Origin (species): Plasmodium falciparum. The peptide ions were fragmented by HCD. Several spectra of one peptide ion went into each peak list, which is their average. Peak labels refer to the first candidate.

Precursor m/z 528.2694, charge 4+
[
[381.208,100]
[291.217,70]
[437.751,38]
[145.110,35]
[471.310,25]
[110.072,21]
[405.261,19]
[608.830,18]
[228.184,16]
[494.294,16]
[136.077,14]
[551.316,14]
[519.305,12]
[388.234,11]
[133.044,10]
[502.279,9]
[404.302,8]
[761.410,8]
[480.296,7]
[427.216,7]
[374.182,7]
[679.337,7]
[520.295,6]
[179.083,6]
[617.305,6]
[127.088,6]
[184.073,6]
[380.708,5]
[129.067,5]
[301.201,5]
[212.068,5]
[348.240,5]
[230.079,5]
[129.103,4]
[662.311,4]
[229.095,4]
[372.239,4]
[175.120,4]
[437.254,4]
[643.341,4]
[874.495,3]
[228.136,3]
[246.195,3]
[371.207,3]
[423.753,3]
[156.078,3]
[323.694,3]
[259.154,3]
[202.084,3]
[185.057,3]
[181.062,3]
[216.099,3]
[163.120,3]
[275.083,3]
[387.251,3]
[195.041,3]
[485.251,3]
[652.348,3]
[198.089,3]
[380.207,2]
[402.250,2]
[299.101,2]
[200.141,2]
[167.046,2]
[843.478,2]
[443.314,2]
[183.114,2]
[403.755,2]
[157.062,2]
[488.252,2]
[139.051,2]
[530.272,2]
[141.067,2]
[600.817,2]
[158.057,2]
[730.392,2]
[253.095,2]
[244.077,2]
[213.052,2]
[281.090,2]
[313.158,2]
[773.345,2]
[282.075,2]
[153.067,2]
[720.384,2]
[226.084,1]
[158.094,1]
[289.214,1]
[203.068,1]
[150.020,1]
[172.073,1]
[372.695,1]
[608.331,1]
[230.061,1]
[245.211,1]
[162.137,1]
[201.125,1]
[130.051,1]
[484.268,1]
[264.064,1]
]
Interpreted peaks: 133.044 imm(C(cam)), 145.110 intact tag, 185.057 int DS-H2O, 198.089 int SQ-H2O, 200.141 int LN-CO, 202.084 int ND-CO, 203.068 int DS, 216.099 int SQ, 228.136 int LN, 229.095 int NN, 230.079 int ND, 259.154 b1, 275.083 int C[+57.0215]N, 291.217 y1, 323.694 b3^2, 372.695 b4-NH3^2, 374.182 b2, 381.208 b4^2, 387.251 y2-H2O, 388.234 y2-NH3, 405.261 y2, 437.751 b5^2, 494.294 b6^2, 502.279 y3-NH3, 519.305 y3, 551.316 b7^2, 608.830 b8^2, 643.341 b9-H2O^2, 652.348 b9^2, 662.311 y4-NH3, 679.337 y4, 761.410 b4, 874.495 b5
Interpretation: [+144.1021]-NDK[+144.1021]DILNDSQC[+57.0215]NNK[+144.1021]
Conf.: 99%
Formula: C77[13C]9H144N25[15N]3O31S; Intensity explained: 62%; Order not fixed by the main ion series: none